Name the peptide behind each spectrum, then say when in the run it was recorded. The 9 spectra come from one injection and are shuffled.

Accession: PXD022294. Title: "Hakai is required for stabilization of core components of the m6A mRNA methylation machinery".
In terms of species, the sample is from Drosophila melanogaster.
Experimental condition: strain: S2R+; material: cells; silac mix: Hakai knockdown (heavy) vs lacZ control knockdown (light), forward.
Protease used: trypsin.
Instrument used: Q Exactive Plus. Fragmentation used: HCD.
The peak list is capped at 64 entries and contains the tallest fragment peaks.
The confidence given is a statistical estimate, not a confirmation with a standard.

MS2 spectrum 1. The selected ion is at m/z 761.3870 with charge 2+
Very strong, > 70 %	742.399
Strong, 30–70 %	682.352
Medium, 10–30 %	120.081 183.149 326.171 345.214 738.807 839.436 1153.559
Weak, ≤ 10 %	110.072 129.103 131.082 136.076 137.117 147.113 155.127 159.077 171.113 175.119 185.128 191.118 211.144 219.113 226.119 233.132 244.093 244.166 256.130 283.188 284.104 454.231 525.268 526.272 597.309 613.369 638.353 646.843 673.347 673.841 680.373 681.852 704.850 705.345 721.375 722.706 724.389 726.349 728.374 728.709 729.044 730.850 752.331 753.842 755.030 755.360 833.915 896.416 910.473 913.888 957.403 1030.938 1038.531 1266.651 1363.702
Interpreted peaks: 131.082 a2, 137.117 y1-18, 155.127 y1, 159.077 b2, 256.130 b3, 283.188 y2, 326.171 int PID, 454.231 int PIDQ, 525.268 int PIDQA, 526.272 y4, 597.309 y5, 638.353 int PIDQAL, 673.347 y12-18(2+), 673.841 y12-17(2+), 682.352 y12(2+), 726.349 y6, 839.436 y7, 910.473 y8, 1038.531 y9, 1153.559 y10, 1266.651 y11, 1363.702 y12
Suggested sequence: SAPIDQALEANEQK(+8.01)
Probability correct: 99%
Other candidates: nothing close
Elution time: 62.7 minutes

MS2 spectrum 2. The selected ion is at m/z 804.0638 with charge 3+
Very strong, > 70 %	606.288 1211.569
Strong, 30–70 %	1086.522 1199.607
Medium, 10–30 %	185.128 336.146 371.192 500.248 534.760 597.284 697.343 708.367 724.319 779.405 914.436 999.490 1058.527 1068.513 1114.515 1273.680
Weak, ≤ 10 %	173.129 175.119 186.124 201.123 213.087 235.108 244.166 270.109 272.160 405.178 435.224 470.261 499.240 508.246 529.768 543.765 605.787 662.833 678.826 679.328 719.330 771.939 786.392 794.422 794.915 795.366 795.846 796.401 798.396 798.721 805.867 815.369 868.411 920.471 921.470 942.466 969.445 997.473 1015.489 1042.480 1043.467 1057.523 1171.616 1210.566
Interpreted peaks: 173.129 a2, 185.128 y1, 201.123 b2, 213.087 int PD, 235.108 int YA, 270.109 int PDG, 272.160 int VTA, 371.192 y3, 470.261 y4, 499.240 b9-18(2+), 500.248 y9(2+), 508.246 b9(2+), 534.760 b10-18(2+), 543.765 b10(2+), 597.284 y11-18(2+), 606.288 y11(2+), 662.833 y12(2+), 697.343 b13-18(2+), 708.367 y6, 779.405 y7, 815.369 b7, 914.436 b8, 942.466 y8, 997.473 b9-18, 999.490 y9, 1015.489 b9, 1058.527 a10, 1068.513 b10-18, 1086.522 b10, 1114.515 y10, 1171.616 a11, 1199.607 b11, 1211.569 y11
Suggested sequence: LSQSHDFVTALPDGYATHVGER(+10.01)
Probability correct: 99%
Other candidates: nothing close
Elution time: 86.8 minutes

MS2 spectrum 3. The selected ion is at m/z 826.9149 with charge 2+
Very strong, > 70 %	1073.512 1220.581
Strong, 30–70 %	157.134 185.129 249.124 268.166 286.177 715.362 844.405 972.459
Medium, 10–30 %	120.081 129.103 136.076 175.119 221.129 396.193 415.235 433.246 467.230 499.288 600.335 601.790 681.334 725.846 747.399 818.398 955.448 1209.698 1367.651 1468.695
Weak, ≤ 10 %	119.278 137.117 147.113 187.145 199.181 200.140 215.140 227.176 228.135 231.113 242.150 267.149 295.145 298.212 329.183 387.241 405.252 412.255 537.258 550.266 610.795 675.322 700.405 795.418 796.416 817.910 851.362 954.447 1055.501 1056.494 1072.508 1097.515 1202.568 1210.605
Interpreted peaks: 120.081 immonium F, 157.134 a2, 185.129 b2, 187.145 int IT-28, 200.140 int NL-28, 215.140 int IT, 221.129 int TF-28, 228.135 int NL, 231.113 int TF-18, 249.124 int TF, 267.149 int FF-28, 268.166 b3-18, 286.177 b3, 295.145 int FF, 298.212 y2, 396.193 int TFF, 405.252 a4, 412.255 y3, 415.235 b4-18, 433.246 b4, 499.288 y4, 537.258 y9(2+), 600.335 y5, 601.790 y10-18(2+), 610.795 y10(2+), 675.322 y11-18(2+), 715.362 y6, 725.846 y12-18(2+), 817.910 precursor-18(2+), 818.398 precursor-17(2+), 844.405 y7, 954.447 y8-18, 972.459 y8, 1055.501 y9-18, 1056.494 y9-17, 1073.512 y9, 1202.568 y10-18, 1220.581 y10, 1367.651 y11, 1468.695 b13
Suggested sequence: AITFFTQEDTSNLR(+10.01)
Probability correct: 99%
Other candidates: nothing close
Elution time: 103.8 minutes

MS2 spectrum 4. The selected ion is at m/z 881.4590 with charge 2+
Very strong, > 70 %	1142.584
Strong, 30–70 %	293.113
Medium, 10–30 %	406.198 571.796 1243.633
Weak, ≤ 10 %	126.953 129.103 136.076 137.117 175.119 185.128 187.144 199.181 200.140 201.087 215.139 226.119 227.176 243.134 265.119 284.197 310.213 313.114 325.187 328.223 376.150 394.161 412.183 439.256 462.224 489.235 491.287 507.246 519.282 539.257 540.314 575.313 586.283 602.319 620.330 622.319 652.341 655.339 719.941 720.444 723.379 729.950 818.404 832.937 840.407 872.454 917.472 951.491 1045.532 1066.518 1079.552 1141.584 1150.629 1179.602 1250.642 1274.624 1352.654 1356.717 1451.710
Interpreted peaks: 136.076 immonium Y, 185.128 y1, 187.144 int LT-28, 199.181 int LL-28, 215.139 int LT, 226.119 int PQ, 227.176 int LL, 243.134 int EL, 265.119 a2, 293.113 b2, 310.213 int LLT-18, 325.187 int PQV, 328.223 int LLT, 406.198 b3, 491.287 a4, 519.282 b4, 540.314 y4, 571.796 y9(2+), 602.319 b5-18, 620.330 b5, 622.319 y10(2+), 655.339 y5, 818.404 y6, 872.454 precursor-18(2+), 917.472 y7, 1045.532 y8, 1142.584 y9, 1243.633 y10, 1356.717 y11
Suggested sequence: YELLTPQVYDQVQR(+10.01)
Probability correct: 99%
Other candidates: nothing close
Elution time: 105.1 minutes

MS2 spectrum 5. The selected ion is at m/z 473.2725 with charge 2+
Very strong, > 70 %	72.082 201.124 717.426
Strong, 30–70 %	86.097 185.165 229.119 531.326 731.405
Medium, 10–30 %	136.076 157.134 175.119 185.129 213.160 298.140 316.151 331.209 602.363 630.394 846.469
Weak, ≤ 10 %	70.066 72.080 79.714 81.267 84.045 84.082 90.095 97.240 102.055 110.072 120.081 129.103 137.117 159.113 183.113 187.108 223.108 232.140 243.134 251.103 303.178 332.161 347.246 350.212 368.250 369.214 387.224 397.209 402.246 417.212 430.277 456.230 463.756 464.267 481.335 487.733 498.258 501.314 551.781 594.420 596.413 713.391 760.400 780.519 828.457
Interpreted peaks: 72.082 immonium V, 159.113 int SV-28, 175.119 y1, 187.108 int SV, 201.124 a2, 229.119 b2, 232.140 y2, 298.140 b3-18, 316.151 b3, 331.209 y3, 350.212 y7-18(2+), 387.224 int SVTV, 397.209 b4-18, 430.277 y4, 464.267 precursor-18(2+), 498.258 b5-18, 531.326 y5, 630.394 y6, 717.426 y7, 828.457 y8-18, 846.469 y8
Suggested sequence: VQ(+0.98)SVTVVGR
Probability correct: 99%
Other candidates: nothing close
Elution time: 39.9 minutes

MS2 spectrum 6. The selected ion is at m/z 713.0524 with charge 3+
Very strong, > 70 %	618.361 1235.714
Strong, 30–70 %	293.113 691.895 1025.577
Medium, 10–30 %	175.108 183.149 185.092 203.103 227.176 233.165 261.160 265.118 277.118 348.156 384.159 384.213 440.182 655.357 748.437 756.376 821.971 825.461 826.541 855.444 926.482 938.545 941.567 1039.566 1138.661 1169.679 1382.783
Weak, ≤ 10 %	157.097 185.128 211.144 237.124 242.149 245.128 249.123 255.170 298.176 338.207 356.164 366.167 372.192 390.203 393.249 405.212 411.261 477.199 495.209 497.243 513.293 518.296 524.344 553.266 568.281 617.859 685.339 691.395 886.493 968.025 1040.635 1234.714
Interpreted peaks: 175.108 a2, 183.149 int PI-28, 185.092 b2-18, 185.128 y1, 203.103 b2, 211.144 int PI, 227.176 int LI, 233.165 int FL-28, 237.124 int TY-28, 242.149 y2, 245.128 int FP, 249.123 int EF-28, 261.160 int FL, 265.118 int TY, 277.118 int EF, 293.113 int YE, 298.176 int PIS, 348.156 b3-18, 366.167 b3, 372.192 int EFL-18, 390.203 int EFL, 405.212 y3, 411.261 int PISL, 440.182 int YEF, 477.199 b4-18, 495.209 b4, 513.293 y9(2+), 518.296 y4, 524.344 int PISLI, 553.266 int YEFL, 618.361 y11(2+), 655.357 y5, 691.895 y12(2+), 748.437 y13(2+), 821.971 y14(2+), 825.461 y7, 886.493 y15(2+), 938.545 y8, 968.025 y16(2+), 1025.577 y9, 1138.661 y10, 1235.714 y11, 1382.783 y12
Suggested sequence: TTYEFLFPISLIGHLYGR(+10.01)
Probability correct: 99%
Other candidates: nothing close
Elution time: 154.0 minutes

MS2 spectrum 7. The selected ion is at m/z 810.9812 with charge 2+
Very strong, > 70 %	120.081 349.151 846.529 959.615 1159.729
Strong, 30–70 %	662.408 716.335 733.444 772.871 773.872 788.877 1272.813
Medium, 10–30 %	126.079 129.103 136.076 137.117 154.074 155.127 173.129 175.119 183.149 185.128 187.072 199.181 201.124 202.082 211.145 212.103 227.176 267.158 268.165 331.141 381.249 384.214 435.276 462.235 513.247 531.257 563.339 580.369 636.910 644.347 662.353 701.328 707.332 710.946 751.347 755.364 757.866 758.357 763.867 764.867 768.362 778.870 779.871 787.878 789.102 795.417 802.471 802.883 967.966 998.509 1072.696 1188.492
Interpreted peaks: 120.081 immonium F, 173.129 int IS-28, 185.128 y1, 199.181 int LL-28, 201.124 int IS, 202.082 b2, 227.176 int LL, 331.141 b3-18, 349.151 b3, 435.276 y3, 462.235 b4, 531.257 b5-18, 563.339 y4, 580.369 y10(2+), 636.910 y11(2+), 644.347 b6-18, 662.353 b6, 662.408 y5, 733.444 y6, 802.471 precursor-17(2+), 846.529 y7, 959.615 y8, 1072.696 y9, 1159.729 y10, 1272.813 y11
Suggested sequence: NSFISLLLAVQNK(+8.01)R(+10.01)
Probability correct: 99%
Other candidates: nothing close
Elution time: 141.1 minutes

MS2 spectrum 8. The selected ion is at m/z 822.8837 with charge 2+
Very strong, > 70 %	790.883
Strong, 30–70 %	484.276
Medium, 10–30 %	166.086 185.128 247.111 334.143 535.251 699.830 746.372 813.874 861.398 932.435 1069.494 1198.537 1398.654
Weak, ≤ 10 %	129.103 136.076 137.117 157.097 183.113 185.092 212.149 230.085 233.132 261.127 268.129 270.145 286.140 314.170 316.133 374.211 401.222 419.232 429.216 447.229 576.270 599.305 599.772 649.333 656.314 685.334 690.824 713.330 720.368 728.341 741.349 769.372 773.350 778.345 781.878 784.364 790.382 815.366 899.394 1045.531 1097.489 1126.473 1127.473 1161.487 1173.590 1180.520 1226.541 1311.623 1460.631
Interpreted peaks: 183.113 b2-64, 185.128 y1, 247.111 b2, 270.145 b3-64, 286.140 int DGI, 314.170 y2, 316.133 b3-18, 334.143 b3, 419.232 a4, 429.216 b4-18, 447.229 b4, 484.276 y4, 535.251 y9(2+), 576.270 b5, 599.305 y5, 599.772 y10(2+), 649.333 b6-64, 656.314 y11(2+), 685.334 a6, 690.824 y12-18(2+), 699.830 y12(2+), 713.330 b6, 720.368 b7-64, 741.349 y13-64(2+), 746.372 y6, 773.350 y13(2+), 784.364 b7, 790.883 precursor-64(2+), 813.874 precursor-18(2+), 861.398 y7, 899.394 b8, 932.435 y8, 1069.494 y9, 1097.489 b10-64, 1161.487 b10, 1180.520 y10-18, 1198.537 y10, 1311.623 y11, 1398.654 y12, 1460.631 b13
Suggested sequence: VM(+15.99)SIEHADFDGIER(+10.01)
Probability correct: 99%
Other candidates: nothing close
Elution time: 67.7 minutes

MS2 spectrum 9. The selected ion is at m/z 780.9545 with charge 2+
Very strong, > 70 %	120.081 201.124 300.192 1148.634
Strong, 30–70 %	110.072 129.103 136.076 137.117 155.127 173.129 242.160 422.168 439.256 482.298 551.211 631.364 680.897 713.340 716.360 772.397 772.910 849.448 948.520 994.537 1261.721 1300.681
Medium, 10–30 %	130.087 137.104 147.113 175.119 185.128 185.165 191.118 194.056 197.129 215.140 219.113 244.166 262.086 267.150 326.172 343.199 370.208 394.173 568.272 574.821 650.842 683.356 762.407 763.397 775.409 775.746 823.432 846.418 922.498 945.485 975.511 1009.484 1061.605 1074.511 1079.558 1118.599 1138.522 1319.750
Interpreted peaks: 137.117 y1-18, 155.127 y1, 173.129 a2, 201.124 b2, 242.160 y2, 300.192 b3, 482.298 b5-18, 574.821 y10(2+), 631.364 y11(2+), 680.897 y12(2+), 713.340 y6, 849.448 y7, 948.520 y8, 1061.605 y9, 1148.634 y10, 1261.721 y11, 1319.750 b12
Suggested sequence: SIVISIVK(+8.01)PQMDSK(+8.01)
Probability correct: 99%
Other candidates: nothing close
Elution time: 85.8 minutes